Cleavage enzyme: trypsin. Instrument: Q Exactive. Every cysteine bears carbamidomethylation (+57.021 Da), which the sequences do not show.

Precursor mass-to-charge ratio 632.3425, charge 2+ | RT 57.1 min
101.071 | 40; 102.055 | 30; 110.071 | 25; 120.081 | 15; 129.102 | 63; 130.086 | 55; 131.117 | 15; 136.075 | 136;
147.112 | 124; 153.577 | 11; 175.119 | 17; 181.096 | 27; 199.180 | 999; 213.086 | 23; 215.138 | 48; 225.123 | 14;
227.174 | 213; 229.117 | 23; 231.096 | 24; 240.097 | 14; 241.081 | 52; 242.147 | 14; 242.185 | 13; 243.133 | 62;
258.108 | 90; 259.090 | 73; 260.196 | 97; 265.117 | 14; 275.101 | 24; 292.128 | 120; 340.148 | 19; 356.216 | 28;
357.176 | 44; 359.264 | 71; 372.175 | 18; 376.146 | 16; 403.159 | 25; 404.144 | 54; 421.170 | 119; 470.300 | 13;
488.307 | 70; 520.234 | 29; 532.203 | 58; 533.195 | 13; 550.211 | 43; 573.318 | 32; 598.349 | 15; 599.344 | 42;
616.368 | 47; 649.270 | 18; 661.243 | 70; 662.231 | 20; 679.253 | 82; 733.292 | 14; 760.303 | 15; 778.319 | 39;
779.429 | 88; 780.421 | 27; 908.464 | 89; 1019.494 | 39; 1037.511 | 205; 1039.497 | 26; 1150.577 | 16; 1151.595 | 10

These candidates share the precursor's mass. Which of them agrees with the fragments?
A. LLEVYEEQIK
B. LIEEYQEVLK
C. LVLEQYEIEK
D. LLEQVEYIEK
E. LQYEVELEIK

The answer is B, LIEEYQEVLK. Matched ions (b and y): 7 for A, 10 for B, 2 for C, 7 for D and 4 for E.

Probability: 0.99
Annotated peaks: 199.18 = a2, 227.17 = b2, 1037.51 = y8, 136.08 = Imm-Y, 147.11 = y1, 292.13 = internal YQ, 421.17 = internal EYQ, 260.20 = y2, 258.11 = internal QE, 908.46 = y7, 779.43 = y6, 259.09 = internal EE, 359.26 = y3, 488.31 = y4, 129.10 = y1-H2O, 243.13 = internal IE, 130.09 = y1-NH3, 241.08 = internal EE-H2O, 215.14 = internal IE-CO, 616.37 = y5, 357.18 = internal QEV, 550.21 = internal EEYQ, 101.07 = Imm-Q, 1019.49 = y8-H2O, 102.06 = Imm-E, 520.23 = internal YQEV, 356.22 = b3, 403.16 = internal EYQ-H2O, 231.10 = internal EE-CO, 229.12 = internal EV, 372.18 = internal IEE, 598.35 = y5-H2O, 225.12 = internal IE-H2O, 240.10 = internal QE-H2O, 242.19 = y2-H2O, 470.30 = y4-H2O